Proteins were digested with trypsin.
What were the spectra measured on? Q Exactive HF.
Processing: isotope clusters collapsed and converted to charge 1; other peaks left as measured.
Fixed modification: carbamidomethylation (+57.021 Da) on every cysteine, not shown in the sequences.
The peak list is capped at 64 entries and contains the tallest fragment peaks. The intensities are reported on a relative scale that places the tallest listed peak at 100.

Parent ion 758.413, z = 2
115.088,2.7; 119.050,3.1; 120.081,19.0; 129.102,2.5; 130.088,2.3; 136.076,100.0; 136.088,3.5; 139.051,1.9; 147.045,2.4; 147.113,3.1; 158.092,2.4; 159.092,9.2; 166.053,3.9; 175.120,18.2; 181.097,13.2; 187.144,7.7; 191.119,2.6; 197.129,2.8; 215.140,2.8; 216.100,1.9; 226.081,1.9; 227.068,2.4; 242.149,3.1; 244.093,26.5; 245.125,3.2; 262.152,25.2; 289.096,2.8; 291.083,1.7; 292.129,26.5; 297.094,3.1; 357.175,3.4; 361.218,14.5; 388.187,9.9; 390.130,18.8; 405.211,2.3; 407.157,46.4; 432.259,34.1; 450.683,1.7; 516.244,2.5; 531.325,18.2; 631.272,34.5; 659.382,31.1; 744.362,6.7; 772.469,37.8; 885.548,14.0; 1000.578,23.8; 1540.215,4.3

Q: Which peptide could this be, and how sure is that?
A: (-17.03)-QIYQDIIQVAVSR
Chance of being right: 0.99

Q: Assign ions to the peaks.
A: [(136.076, "imm. Y"), (158.092, "y1-NH3"), (175.120, "y1"), (197.129, "a2"), (242.149, "int. IQ"), (244.093, "int. QD"), (245.125, "y2-NH3"), (262.152, "y2"), (292.129, "int. YQ"), (357.175, "int. QDI"), (361.218, "y3"), (388.187, "b3"), (405.211, "int. IYQ"), (407.157, "int. YQD"), (432.259, "y4"), (516.244, "b4"), (531.325, "y5"), (631.272, "b5"), (659.382, "y6"), (744.362, "b6"), (772.469, "y7"), (885.548, "y8"), (1000.578, "y9")]

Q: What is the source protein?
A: NAD-specific glutamate dehydrogenase (SMACR_01896, A0A8S8ZTD9), residues 281 to 293.

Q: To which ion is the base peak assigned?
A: Identity of m/z 136.076: imm. Y - the immonium ion of tyrosine.

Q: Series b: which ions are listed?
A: b3, b4, b5 and b6.

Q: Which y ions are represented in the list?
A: y1, y2, y3, y4, y5, y6, y7, y8 and y9.